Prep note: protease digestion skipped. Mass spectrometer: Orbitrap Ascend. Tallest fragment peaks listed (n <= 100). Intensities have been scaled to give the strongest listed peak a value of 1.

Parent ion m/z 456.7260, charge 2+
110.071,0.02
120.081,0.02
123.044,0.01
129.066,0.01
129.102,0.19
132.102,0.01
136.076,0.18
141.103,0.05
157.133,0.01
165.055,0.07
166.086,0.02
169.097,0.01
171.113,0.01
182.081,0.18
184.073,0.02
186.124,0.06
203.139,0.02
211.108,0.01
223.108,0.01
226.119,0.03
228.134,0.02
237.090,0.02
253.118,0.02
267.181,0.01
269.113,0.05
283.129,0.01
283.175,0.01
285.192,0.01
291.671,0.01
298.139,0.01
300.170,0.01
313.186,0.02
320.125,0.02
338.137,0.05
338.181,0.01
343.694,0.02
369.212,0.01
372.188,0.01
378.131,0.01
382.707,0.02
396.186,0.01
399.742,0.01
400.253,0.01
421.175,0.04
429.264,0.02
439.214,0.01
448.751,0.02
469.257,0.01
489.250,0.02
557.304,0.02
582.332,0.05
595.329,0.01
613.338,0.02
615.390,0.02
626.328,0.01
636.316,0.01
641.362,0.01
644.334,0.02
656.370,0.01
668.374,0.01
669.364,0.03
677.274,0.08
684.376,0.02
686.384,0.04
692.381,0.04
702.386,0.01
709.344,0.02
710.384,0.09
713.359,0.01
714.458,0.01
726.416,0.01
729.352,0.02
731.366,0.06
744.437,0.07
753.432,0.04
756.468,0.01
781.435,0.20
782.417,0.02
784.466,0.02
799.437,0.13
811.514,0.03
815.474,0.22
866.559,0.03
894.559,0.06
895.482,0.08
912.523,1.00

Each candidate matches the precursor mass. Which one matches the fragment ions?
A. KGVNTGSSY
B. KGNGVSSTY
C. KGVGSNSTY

A, i.e. KGVNTGSSY. Per candidate, the matched b and y ions number 7 for A, 5 for B and 5 for C.

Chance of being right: 95%
Assignments:
- 136.076: Imm-Y
- 169.097: b2-NH3
- 182.081: y1
- 186.124: b2
- 267.181: b3-H2O
- 269.113: y2
- 285.192: b3
- 338.137: y3-H2O
- 557.304: b6
- 626.328: b7-H2O
- 644.334: b7
- 713.359: b8-H2O
- 731.366: b8